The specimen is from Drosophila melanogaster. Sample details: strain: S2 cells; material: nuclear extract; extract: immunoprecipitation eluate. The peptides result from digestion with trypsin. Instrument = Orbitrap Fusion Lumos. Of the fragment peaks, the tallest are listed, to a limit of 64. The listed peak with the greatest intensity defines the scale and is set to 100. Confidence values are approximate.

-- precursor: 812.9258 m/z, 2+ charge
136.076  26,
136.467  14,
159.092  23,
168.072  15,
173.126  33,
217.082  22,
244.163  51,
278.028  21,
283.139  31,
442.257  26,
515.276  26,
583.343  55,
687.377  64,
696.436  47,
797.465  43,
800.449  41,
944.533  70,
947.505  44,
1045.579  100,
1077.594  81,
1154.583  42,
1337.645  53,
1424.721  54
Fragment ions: 244.16 is y2 +PK, 583.34 is y5 +PEL, 696.44 is y6 +L, 797.47 is y7 +T, 944.53 is y8 +F, 1045.58 is y9 +T, 1424.72 is y12 +SEY, 173.13 is a2, 136.08 is immonium Y
Candidates:
#1 SLSEYTFTLPELPK (0.99)
Mods: none | Formula: C76H117N15O24 | Monoisotopic mass: 1623.8396 Da | Explained intensity: 49% | Source protein: Klaroid, isoform D (koi, A1Z6Q0) | Protein positions: 373-386 | Species: Drosophila melanogaster